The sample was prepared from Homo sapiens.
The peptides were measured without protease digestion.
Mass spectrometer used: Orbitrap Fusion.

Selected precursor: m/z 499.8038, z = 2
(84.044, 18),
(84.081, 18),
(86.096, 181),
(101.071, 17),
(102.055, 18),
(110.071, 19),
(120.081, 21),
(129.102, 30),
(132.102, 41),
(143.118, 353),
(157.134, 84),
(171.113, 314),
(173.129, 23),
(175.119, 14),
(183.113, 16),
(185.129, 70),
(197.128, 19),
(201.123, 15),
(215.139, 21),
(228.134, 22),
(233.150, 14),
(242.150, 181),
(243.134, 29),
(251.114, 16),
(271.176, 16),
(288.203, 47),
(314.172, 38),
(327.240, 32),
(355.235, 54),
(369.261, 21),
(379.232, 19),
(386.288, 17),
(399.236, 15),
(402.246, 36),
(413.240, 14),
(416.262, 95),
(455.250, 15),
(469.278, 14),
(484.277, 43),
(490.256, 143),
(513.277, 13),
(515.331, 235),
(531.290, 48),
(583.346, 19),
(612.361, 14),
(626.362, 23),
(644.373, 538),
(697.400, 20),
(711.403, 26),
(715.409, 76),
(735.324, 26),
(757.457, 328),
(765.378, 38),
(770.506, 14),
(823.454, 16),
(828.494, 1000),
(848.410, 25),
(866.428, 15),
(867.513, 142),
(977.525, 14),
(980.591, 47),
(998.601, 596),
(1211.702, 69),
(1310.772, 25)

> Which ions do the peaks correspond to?
Imm-E-H2O at 84.044, Imm-L/I at 86.096, Imm-Q at 101.071, Imm-E at 102.055, y_1 at 132.102, a_2 at 143.118, internal AL-CO at 157.134, b_2 at 171.113, internal AL at 185.129, internal LE-CO at 215.139, internal VQ at 228.134, b_3 at 242.150, internal LE at 243.134, y_2-NH3 at 271.176, y_2 at 288.203, internal ALE at 314.172, a_4 at 327.240, b_4 at 355.235, y_6++ at 379.232, y_3-NH3 at 399.236, internal VALE at 413.240, y_3 at 416.262, b_5 at 484.277, internal EVQR at 513.277, y_4 at 515.331, b_6 at 583.346, y_5-H2O at 626.362, y_5 at 644.373, b_7 at 711.403, y_6 at 757.457, y_7 at 828.494, b_8 at 867.513, parent at 998.601

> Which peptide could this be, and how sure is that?
AVALEVQRL, secure, 99%